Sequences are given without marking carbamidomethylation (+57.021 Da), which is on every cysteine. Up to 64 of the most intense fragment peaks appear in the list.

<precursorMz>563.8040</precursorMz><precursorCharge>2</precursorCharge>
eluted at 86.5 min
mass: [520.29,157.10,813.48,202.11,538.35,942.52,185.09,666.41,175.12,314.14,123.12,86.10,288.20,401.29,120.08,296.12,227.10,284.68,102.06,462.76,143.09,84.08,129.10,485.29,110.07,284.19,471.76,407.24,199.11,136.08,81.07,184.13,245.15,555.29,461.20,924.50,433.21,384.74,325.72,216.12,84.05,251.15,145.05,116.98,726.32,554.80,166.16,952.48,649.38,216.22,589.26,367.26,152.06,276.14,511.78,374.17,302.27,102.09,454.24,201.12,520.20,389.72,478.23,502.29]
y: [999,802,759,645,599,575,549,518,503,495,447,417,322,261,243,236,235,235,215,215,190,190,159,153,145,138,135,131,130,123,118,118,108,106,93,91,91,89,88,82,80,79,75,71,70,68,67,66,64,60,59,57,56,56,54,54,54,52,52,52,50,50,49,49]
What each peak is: immonium E-H2O (84.05) | immonium L/I (86.10) | immonium E (102.06) | immonium H (110.07) | immonium F (120.08) | a(2) (157.10) | y(1) (175.12) | b(2) (185.09) | int. PE-CO (199.11) | int. PE (227.10) | int. HI (251.15) | int. FQ (276.14) | y(2) (288.20) | b(3)-H2O (296.12) | b(3) (314.14) | int. PEF (374.17) | y(3) (401.29) | y(6)^2 (407.24) | a(4) (433.21) | b(4) (461.20) | y(7)-H2O^2 (462.76) | y(7)^2 (471.76) | y(8)-NH3^2 (511.78) | y(8)^2 (520.29) | y(4) (538.35) | p-H2O^2 (554.80) | p-NH3^2 (555.29) | b(5) (589.26) | y(5)-NH3 (649.38) | y(5) (666.41) | b(6) (726.32) | y(6) (813.48) | y(7)-H2O (924.50) | y(7) (942.52)
Rank 1: SPEFQHILR
Confidence: confident
Precursor mass error: +0.3 ppm
Intensity explained: 72%
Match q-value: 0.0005
From protein: 40S ribosomal protein S18 (Esi_0174_0006, D8LGL2)
Protein's organism: Ectocarpus siliculosus

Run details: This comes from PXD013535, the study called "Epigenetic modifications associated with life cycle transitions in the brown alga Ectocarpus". The biological material was derived from Ectocarpus siliculosus. The digestion used trypsin. The fragmentation method was HCD, and the measurements were made on Q Exactive HF-X.